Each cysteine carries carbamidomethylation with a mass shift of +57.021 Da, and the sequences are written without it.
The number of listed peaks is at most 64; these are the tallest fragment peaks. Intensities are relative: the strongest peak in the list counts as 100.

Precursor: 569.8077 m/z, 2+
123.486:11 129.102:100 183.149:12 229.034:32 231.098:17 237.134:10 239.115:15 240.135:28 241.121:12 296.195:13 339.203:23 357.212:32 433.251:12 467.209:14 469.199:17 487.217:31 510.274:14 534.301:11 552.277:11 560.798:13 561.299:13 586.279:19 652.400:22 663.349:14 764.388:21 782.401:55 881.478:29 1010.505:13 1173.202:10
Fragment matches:
  487.22 y4+
  586.28 y5+
  782.40 y7+
  881.48 y8+
  1010.51 y9+
  357.21 b3+
  652.40 b6+
  510.27 b9++
  231.10 y2-H2O+
  469.20 y4-H2O+
  764.39 y7-H2O+
  240.14 b2-H2O+
  241.12 b2-NH3+
  339.20 b3-H2O+
  560.80 parent-H2O++
  561.30 parent-NH3++
  237.13 int VH
  239.12 int HT
  296.20 int VPV
  433.25 int PVVH
  534.30 int PVVHT
Leading candidate: KEVPVVHTET
Assignment confidence: confident
Mass error: -1.9 ppm | Intensity explained: 67% | Bond coverage: 6 of 9 | From protein: Band 4.1-like protein 3 (EPB41L3, Q9Y2J2) | Location: 973-982 | Order not shown by the fragments: P4-V5, H7-E9

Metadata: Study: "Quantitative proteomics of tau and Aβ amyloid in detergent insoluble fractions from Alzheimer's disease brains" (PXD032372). Taxonomy: Homo sapiens. Sample conditions: material: frontal cortex; clinical group: Alzheimer's disease. Digested with Lys-N. The peptide ions were fragmented by HCD; the mass spectrometer was Orbitrap Eclipse.